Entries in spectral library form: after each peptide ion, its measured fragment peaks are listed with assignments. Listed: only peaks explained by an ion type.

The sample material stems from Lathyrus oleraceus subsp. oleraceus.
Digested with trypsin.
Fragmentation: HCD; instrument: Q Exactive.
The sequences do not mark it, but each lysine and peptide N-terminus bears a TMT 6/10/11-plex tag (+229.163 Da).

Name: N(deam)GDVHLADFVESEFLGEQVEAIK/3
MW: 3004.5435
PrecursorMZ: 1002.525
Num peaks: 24
110.072 29 imm. H
120.081 12 imm. F
187.071 5 AD internal
217.082 5 ES internal
230.170 21 tag ion
300.155 6 LAD internal
345.196 19 b1+
376.275 45 y1+
377.190 45 b5++
433.207 5 ADFV internal
433.733 26 b6++
469.250 14 b7++
489.361 16 y2+
517.245 36 b3+
526.764 100 b8++
560.397 14 y3+
600.297 14 b9++
616.312 34 b4+
689.440 7 y4+
714.360 7 b11++
725.380 9 a5+
753.370 13 b5+
788.506 8 y5+
866.459 8 b6+
Confidence: 99%